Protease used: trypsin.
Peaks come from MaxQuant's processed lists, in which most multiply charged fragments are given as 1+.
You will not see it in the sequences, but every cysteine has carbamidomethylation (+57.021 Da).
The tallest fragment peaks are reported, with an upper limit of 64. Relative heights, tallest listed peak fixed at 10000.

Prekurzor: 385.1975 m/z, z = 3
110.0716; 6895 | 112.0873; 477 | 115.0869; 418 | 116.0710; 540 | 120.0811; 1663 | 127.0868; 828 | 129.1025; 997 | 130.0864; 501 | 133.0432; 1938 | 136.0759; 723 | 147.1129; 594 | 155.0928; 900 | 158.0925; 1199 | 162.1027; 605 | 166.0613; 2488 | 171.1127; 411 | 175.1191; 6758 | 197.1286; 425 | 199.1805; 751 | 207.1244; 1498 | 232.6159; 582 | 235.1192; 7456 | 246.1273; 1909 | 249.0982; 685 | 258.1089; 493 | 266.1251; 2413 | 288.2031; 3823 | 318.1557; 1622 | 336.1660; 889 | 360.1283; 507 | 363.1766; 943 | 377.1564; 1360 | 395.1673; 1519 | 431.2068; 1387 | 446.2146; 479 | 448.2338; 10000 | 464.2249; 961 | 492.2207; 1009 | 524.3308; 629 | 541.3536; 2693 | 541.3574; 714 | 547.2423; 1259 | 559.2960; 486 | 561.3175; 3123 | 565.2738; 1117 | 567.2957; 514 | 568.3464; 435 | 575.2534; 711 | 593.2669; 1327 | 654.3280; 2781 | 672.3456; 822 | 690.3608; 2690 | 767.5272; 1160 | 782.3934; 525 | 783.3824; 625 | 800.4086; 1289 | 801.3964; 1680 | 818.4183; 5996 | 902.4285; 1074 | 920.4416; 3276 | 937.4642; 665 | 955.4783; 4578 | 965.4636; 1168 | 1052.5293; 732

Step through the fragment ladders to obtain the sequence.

Precursor record: m/z 385.1975 | charge 3+ | neutral mass 1152.571 Da.

From the C-terminus, the y series, with water plus one proton (19.018) as its origin:
y1 175.1191: +156.1013 = R
y2 288.2031: +113.0840 = L/I
y3 448.2338: +160.0307 = C(+57.02)
y4 561.3175: +113.0837 = L/I
y5 690.3608: +129.0433 = E
y6 818.4183: +128.0575 = Q
y7 955.4783: +137.0600 = H
y8 1052.5293: +97.0510 = P
End of the y ladder to MH+: 101.05 = T

b series | from N-terminus | start H+ (1.007):
b? 336.1660: +335.1587 = an unresolved gap
b? 464.2249: +128.0589 = Q
b? 593.2669: +129.0420 = E

We match the spectrum to TPHQELCLR, calculated mass 1152.571 Da. The ladders do not distinguish L from I.

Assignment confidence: confident
Identified fragments:
110.07	Imm-H
112.09	Imm-R-NH3
133.04	Imm-C(cam)
158.09	y1-NH3
171.11	a2
175.12	y1
207.12	internal-PH-CO
232.62	b4^2
235.12	internal-PH
258.11	internal-QE
266.13	internal-HQ
288.20	y2
318.16	b3-H2O
336.17	b3
363.18	internal-PHQ
377.16	internal-HQE-H2O
395.17	internal-HQE
431.21	y3-NH3
446.21	b4-H2O
448.23	y3
464.22	b4
492.22	internal-PHQE
561.32	y4
565.27	a5
575.25	b5-H2O
593.27	b5
672.35	y5-H2O
690.36	y5
800.41	y6-H2O
801.40	y6-NH3
818.42	y6
937.46	y7-H2O
955.48	y7
1052.53	y8